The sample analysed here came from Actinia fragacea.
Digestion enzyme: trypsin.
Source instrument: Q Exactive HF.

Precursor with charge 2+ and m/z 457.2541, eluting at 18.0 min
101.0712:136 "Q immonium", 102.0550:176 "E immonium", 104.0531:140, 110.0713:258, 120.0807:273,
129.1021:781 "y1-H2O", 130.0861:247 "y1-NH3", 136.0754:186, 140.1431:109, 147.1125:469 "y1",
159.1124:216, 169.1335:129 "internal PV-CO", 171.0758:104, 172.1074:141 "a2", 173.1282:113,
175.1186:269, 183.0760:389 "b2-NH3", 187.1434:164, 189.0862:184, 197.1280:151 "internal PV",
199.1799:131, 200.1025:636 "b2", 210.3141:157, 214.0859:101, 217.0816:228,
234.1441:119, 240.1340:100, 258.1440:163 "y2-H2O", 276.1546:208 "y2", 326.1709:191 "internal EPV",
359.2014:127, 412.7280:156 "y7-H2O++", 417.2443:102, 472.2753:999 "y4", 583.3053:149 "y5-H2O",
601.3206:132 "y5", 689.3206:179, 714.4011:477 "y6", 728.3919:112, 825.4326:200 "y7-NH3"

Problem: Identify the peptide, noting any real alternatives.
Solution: AQLEPVEK [very high]

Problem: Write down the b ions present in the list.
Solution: b2.